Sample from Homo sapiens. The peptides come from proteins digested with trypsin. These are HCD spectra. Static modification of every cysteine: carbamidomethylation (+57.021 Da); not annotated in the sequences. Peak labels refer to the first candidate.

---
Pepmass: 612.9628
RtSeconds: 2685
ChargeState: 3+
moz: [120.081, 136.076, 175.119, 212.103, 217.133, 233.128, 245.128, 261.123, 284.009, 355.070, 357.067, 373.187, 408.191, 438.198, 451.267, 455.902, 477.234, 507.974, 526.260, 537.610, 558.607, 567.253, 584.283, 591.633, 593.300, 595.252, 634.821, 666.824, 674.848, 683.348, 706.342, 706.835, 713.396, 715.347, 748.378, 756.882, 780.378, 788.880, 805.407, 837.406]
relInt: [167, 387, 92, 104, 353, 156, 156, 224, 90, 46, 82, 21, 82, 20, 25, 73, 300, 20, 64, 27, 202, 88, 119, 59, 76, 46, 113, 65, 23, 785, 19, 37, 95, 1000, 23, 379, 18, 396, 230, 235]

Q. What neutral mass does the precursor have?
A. The m/z less the proton mass (1.00728), all multiplied by 3, is 1835.867 Da.

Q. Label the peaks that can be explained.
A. y(1) +R at 175.119 | y(3) +YL at 451.267 | y(5) +YV at 713.396 | y(9)^2 at 593.300 | y(10)^2 +M(ox) at 666.824 | y(11)^2 +P at 715.347 | y(11)^3 at 477.234 | y(12)^2 +F at 788.880 | y(12)^3 at 526.260 | y(13)^2 +P at 837.406 | y(13)^3 at 558.607 | b(2) +YP at 261.123 | b(3) +F at 408.191 | y(10)-CH4SO^2 at 634.821 | y(11)-CH4SO^2 at 683.348 | y(11)-H2O^2 at 706.342 | y(11)-NH3^2 at 706.835 | y(12)-CH4SO^2 at 756.882 | y(13)-CH4SO^2 at 805.407 | a(2) at 233.128 | precursor-CH4SO^3 at 591.633 | int. PF-CO at 217.133 | int. PF at 245.128 | imm(F) at 120.081 | imm(Y) at 136.076

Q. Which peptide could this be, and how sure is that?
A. YPFPM(ox)SNRDYVYLR
Estimated confidence: 0.99